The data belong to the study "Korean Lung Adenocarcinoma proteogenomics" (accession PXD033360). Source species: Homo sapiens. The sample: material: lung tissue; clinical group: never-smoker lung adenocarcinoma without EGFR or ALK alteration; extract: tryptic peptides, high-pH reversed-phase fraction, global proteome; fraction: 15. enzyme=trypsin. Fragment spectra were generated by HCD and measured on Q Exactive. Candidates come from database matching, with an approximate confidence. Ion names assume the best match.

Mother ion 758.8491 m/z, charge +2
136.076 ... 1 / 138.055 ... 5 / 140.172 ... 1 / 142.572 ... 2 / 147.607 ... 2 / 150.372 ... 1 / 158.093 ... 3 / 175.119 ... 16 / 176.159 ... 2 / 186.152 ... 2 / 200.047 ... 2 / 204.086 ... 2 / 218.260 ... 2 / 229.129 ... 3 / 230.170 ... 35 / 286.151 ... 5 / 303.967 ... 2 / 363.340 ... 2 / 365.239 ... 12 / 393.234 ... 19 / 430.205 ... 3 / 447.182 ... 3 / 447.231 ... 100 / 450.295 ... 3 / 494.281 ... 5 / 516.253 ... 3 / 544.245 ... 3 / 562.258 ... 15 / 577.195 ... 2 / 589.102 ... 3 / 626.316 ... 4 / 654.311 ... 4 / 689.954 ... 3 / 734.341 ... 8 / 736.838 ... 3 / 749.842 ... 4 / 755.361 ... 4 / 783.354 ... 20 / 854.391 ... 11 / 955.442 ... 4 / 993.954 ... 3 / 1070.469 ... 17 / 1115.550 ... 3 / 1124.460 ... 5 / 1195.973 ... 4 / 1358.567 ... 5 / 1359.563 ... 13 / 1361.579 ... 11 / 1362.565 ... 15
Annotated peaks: [(175.119, "y1"), (447.231, "y5"), (562.258, "y6"), (734.341, "y8"), (1124.460, "y11"), (393.234, "b1"), (494.281, "b2"), (654.311, "b3"), (783.354, "b4"), (854.391, "b5"), (955.442, "b6"), (1070.469, "b7"), (158.093, "y1-NH3"), (229.129, "y2-NH3"), (286.151, "y3-NH3"), (430.205, "y5-NH3"), (544.245, "y6-H2O"), (365.239, "a1"), (626.316, "a3"), (755.361, "a4"), (749.842, "precursor-H2O^2"), (136.076, "immonium Y"), (230.170, "cleaved tag")]
Peptide candidates:
* [+229.1629]-YTC[+57.0215]EATN[+0.9840]GSGAR - 99%
PTMs: a TMT 6/10/11-plex tag on the N-terminus, carbamidomethylation on C3 and deamidation on N7 | Molecular formula: C58[13C]4H98N17[15N]O24S | Calculated monoisotopic mass: 1515.6827 Da | Error: +0.6 ppm | Share of listed intensity explained: 75% | From protein: Myosin light chain kinase, smooth muscle (MYLK, Q15746) | Protein's organism: Homo sapiens | Precursor neutral mass: 1515.684 Da